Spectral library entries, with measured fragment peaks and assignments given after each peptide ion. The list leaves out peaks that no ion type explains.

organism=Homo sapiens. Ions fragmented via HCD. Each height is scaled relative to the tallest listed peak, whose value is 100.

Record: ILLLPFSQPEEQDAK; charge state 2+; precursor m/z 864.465
120.081 2 immonium F
129.102 1 y1-H2O
147.113 2 y1
183.149 1 internal LP-CO
199.180 32 a2
211.143 2 internal LP
217.133 7 internal PF-CO
218.151 4 y2
227.102 1 internal PE
227.175 100 b2
245.128 6 internal PF
314.150 1 internal PFS-H2O
324.227 1 internal LLP
332.159 3 internal PFS
333.177 2 y3
340.259 72 b3
356.145 2 internal PEE
425.348 5 a4
437.313 1 internal LLLP
443.222 1 y4-H2O
444.211 1 y4-NH3
453.343 4 b4
460.219 6 internal PFSQ
461.230 4 y4
484.205 2 internal QPEE
572.265 1 y5-H2O
590.277 4 y5
599.230 5 internal PEEQD
629.290 2 y11-H2O++
638.295 19 y11++
670.267 1 internal PEEQDA
686.314 1 internal PFSQPE
694.837 4 y12++
695.338 5 y12++ isotope
798.359 2 y7-H2O
799.344 2 y7-NH3
816.371 34 y7
926.417 1 y8-H2O
927.407 4 y8-NH3
944.426 3 y8
1031.463 11 y9
1178.531 5 y10
1257.571 3 y11-H2O
1258.567 4 y11-NH3
1275.583 67 y11
1388.670 5 y12
1501.755 2 y13
Estimated probability: 99%

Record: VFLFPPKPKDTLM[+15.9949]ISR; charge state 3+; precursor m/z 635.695
120.081 100 immonium F
173.128 11 internal IS-CO
175.119 9 y1
195.112 3 internal PP
201.123 5 internal IS
217.133 10 internal FP-CO
219.149 59 a2
226.154 18 internal PK
233.164 17 internal FL-CO
245.128 6 internal FP
247.144 72 b2
261.159 11 internal FL
323.207 18 internal PPK
360.228 17 b3
522.270 3 y4
538.791 6 y9++
570.838 3 y10-CH4SO++
602.840 5 y10++
619.367 4 y11-CH4SO++
651.367 12 y11++
667.892 46 y12-CH4SO++
690.888 3 y12-H2O++
699.891 73 y12++
736.407 4 y6
773.425 14 y13++
829.966 5 y14++
871.507 3 y15-CH4SO++
903.505 4 y15++
1012.577 13 y9-CH4SO
1076.575 14 y9
1237.725 5 y11-CH4SO
1301.721 7 y11
Estimated probability: 99%

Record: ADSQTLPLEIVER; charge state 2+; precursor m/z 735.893
159.074 2 a2
175.118 6 y1
187.071 5 b2
187.144 1 internal TL-CO
197.128 2 internal TL-H2O
198.087 1 internal SQ-H2O
203.066 1 internal DS
215.139 2 internal TL
216.097 7 internal SQ
256.092 2 b3-H2O
274.101 2 b3
299.134 5 internal SQT-H2O
304.159 2 y2
313.114 2 internal DSQ-H2O
317.145 3 internal SQT
331.123 1 internal DSQ
340.186 2 internal PLE
384.150 3 b4-H2O
402.159 2 b4
403.229 3 y3
428.248 2 y7++
453.269 2 internal LPLE
485.197 5 b5-H2O
486.187 2 b5-NH3
503.208 4 b5
516.313 5 y4
598.282 6 b6-H2O
616.291 2 b6
645.354 3 y5
758.440 2 y6
855.491 100 y7
968.575 18 y8
1069.623 18 y9
Estimated probability: 99%

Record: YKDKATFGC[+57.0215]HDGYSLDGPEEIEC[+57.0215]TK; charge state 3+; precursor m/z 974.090
110.071 14 immonium H
129.102 100 y1-H2O
133.042 18 immonium C(cam)
136.076 24 immonium Y
147.112 13 y1
244.128 5 internal KD
248.159 14 y2
275.138 5 b2-NH3
292.165 23 b2
407.191 20 b3
408.188 34 y3
503.229 5 y8++
535.283 5 b4
537.231 29 y4
588.309 5 b5-H2O
650.311 14 y5
662.293 22 b11++
772.334 19 b13++
779.353 6 y6
806.849 11 b14-H2O++
815.851 14 b14++
863.381 9 b15-H2O++
872.390 12 b15++
919.737 6 y24+++
920.886 5 b16-H2O++
921.396 11 b16-NH3++
925.382 5 y16++
929.905 34 b16++
958.412 11 b17++
968.086 11 p-H2O+++
968.427 30 p-NH3+++
1005.455 19 y8
1062.475 72 y9
1071.466 12 b19++
1135.978 6 b20++
1157.969 15 y20++
1177.495 35 y10
1193.496 14 y21++
1248.528 5 b22-NH3++
1257.545 12 y22++
1290.577 12 y11
1315.055 13 y23++
1323.581 5 b11
1377.615 23 y12
1597.704 10 y14
1712.707 6 y15
Estimated probability: 90%

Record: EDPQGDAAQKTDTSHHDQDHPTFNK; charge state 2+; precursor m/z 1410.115
226.119 23 internal PQ
235.119 17 internal HP
261.156 14 y2
398.167 25 internal DPQG
408.226 18 y3
460.219 7 internal PTFN
469.204 5 internal PQGDA
509.275 18 y4
588.318 7 y5-H2O
589.309 11 y5-NH3
606.326 100 y5
624.226 5 b6-H2O
695.270 7 b7-H2O
725.373 28 y6-H2O
743.383 62 y6
968.465 7 y8-H2O
969.448 12 y8-NH3
986.470 17 y8
1080.999 6 y19-NH3++
1089.496 14 y19++
1101.498 12 y9
1175.527 7 y21++
1238.548 27 y10
1256.528 7 b12
1279.077 16 y23-H2O++
1279.585 33 y23-NH3++
1288.091 32 y23++
1288.586 83 y23++ isotope
1328.557 5 b24-NH3++
1401.117 12 p-H2O++
1401.606 23 p-NH3++
1462.633 5 y12
1546.686 5 y13-NH3
1563.687 24 y13
1678.701 6 y14
1762.748 7 y15-NH3
1779.757 16 y15
1815.754 12 b17-H2O
1833.784 26 b17
1907.869 6 y16
2059.828 6 b19-NH3
Estimated probability: 99%

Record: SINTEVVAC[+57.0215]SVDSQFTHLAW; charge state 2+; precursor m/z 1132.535
201.123 27 b2
216.097 43 internal NT
251.151 9 internal HL
315.167 25 b3
330.166 9 internal TEV
345.138 13 internal NTE
398.204 15 b4-H2O
416.216 9 b4
444.210 39 internal NTEV
526.282 13 y4
527.243 55 b5-H2O
545.258 32 b5
626.315 49 b6-H2O
644.325 31 b6
725.382 15 b7-H2O
774.383 9 y6
902.455 11 y7
989.477 39 y8
1087.487 14 y9-NH3
1104.512 17 y9
1290.610 40 y11
1450.635 58 y12
1521.679 100 y13
1620.750 82 y14
1719.806 38 y15
Estimated probability: 99%